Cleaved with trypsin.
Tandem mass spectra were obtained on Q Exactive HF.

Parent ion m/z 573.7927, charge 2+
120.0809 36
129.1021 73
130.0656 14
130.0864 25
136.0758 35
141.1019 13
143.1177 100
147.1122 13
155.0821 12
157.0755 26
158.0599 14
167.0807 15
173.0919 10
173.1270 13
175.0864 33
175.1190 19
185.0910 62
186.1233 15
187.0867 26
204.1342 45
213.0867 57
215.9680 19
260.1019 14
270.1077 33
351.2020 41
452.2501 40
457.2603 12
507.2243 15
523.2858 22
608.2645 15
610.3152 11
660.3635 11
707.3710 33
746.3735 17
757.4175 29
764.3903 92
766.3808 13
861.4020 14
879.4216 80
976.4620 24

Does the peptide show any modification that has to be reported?
Negative.

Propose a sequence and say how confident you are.
1. GIPDGPSATFGK - very strong

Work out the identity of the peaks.
y1 = 147.1122; y2 = 204.1342; y3 = 351.2020; y4 = 452.2501; y5 = 523.2858; y6 = 610.3152; y7 = 707.3710; y8 = 764.3903; y9 = 879.4216; y10 = 976.4620; y1-18 = 129.1021; y1-17 = 130.0864; y2-18 = 186.1233; y8-18 = 746.3735; y9-18 = 861.4020; a2 = 143.1177; internal GP = 155.0821; internal PS-18 = 167.0807; internal AT = 173.0919; internal PS = 185.0910; internal PD = 213.0867; internal PDG = 270.1077; imm F = 120.0809

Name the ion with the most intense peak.
The ion at m/z 143.1177 is a2, corresponding to the first 2 residues (GI), charge 1+, minus CO.

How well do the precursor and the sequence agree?
Since the calculated m/z is 573.7931, the error works out to -0.7 ppm.

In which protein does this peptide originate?
Uncharacterized protein (ALT_6647, A0AAN4PS70, Aspergillus lentulus), residues 177 to 188; it is shared, with other genes numbering 4.